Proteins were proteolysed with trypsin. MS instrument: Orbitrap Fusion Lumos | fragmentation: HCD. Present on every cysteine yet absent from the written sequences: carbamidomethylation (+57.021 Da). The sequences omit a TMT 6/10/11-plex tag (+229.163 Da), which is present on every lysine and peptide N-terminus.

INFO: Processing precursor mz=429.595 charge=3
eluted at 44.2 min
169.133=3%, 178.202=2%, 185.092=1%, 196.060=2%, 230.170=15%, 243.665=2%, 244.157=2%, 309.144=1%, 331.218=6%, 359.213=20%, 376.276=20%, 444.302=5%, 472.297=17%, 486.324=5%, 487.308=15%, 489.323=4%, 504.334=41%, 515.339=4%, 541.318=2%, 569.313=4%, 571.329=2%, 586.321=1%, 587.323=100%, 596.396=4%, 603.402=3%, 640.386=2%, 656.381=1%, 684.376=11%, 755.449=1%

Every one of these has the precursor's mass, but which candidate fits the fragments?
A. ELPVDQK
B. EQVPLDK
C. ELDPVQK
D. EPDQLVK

C, sequence ELDPVQK.

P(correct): 0.99
Interpreted peaks:
cleaved tag: 230.170
y2-NH3^2: 244.157
a1: 331.218
b1: 359.213
y1: 376.276
a2: 444.302
b2: 472.297
y2-H2O: 486.324
y2-NH3: 487.308
y2: 504.334
b3-H2O: 569.313
b3: 587.323
y3: 603.402
a4: 656.381
b4: 684.376